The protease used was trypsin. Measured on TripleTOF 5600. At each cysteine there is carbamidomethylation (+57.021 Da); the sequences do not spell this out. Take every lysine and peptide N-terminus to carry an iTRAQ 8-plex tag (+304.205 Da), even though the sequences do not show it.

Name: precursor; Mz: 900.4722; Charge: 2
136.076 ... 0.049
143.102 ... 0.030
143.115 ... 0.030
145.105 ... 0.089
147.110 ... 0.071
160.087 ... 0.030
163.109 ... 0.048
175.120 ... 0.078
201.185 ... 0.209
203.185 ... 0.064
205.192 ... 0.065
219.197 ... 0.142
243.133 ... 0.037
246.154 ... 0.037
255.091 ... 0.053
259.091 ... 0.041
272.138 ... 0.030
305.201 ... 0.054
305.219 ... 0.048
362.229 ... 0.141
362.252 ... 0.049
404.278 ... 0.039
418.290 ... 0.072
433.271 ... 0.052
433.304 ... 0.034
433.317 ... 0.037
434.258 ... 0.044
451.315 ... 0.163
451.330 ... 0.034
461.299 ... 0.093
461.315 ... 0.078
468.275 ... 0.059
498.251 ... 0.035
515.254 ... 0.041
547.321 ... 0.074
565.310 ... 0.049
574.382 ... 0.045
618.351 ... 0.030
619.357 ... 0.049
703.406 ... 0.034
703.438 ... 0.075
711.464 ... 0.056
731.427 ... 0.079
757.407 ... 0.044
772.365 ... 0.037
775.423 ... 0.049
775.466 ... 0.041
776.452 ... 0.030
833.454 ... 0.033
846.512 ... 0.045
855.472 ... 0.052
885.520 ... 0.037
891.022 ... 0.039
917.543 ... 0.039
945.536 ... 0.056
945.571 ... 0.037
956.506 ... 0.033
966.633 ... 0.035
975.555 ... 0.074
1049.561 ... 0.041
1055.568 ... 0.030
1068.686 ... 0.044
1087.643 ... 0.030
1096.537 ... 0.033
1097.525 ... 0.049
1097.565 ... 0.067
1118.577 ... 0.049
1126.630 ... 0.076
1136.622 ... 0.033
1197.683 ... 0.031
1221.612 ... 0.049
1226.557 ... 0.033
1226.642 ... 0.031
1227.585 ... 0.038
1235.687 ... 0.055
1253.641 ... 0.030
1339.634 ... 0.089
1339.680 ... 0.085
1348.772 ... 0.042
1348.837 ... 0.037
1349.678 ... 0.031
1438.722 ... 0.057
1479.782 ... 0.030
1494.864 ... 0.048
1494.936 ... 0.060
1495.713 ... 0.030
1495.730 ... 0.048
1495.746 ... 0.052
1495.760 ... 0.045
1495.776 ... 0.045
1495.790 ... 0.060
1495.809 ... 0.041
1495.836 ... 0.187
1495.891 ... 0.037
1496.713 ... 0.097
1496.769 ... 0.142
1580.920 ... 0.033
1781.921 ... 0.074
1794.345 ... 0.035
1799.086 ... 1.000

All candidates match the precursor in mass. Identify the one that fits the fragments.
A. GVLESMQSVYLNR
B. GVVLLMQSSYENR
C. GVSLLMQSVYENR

A.

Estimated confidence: almost certain
Matched peaks:
136.076	Y immonium
175.120	y1
272.138	y2-17
362.229	b1
433.304	a2
461.299	b2
565.310	y4
574.382	b3
703.438	b4
1049.561	b7
1097.525	y9
1118.577	b8-18
1136.622	b8
1226.557	y10
1235.687	b9
1339.680	y11
1438.722	y12
Probably co-isolated: QGGAITAALFLK [z=2] - y1 451.315, b3 547.321, b4 618.351, y3 711.464, b5 731.427, y6 966.633, b9 1087.643